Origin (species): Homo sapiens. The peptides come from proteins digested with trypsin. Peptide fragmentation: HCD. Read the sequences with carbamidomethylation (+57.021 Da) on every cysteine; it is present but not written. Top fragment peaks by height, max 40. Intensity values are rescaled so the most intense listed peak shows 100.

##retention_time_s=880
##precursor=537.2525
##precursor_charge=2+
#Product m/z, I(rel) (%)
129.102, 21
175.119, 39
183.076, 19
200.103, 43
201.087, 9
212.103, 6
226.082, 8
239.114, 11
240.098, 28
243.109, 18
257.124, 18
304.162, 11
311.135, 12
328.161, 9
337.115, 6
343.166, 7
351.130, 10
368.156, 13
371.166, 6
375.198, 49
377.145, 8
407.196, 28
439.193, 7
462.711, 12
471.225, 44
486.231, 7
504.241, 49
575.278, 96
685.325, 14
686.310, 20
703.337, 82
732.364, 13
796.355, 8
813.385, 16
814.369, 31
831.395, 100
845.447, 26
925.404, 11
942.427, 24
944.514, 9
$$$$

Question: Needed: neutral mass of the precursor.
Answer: First m/z − 1.00728, then × 2: 1072.490 Da.

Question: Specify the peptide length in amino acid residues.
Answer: It contains 9 residues.

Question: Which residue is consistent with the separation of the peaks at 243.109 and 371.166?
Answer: Subtraction gives 128.057, which matches the residue mass of glutamine (Q) (128.059).

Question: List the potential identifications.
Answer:
1) (+43.01)-AQQQAEAER	99%

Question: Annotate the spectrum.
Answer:
* 175.12 = y1
* 183.08 = internal AE-H2O
* 200.10 = internal QA
* 201.09 = internal AE
* 226.08 = b2-NH3
* 243.11 = b2
* 257.12 = internal QQ
* 304.16 = y2
* 328.16 = internal QQA
* 371.17 = b3
* 375.20 = y3
* 407.20 = y7-H2O^2
* 471.23 = y8-H2O^2
* 486.23 = y4-H2O
* 504.24 = y4
* 575.28 = y5
* 685.33 = y6-H2O
* 686.31 = y6-NH3
* 703.34 = y6
* 813.39 = y7-H2O
* 814.37 = y7-NH3
* 831.40 = y7
* 942.43 = y8-NH3

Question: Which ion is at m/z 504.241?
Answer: The ion y4 accounts for m/z 504.241: the last 4 residues (EAER), charge 1+.

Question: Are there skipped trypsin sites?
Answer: Missed sites: 0.

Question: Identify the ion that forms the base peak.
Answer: m/z 831.395, ion y7, the last 7 residues (QQAEAER), charge 1+.

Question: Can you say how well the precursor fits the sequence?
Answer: The mass error is +0.6 ppm, as the calculated m/z is 537.2522.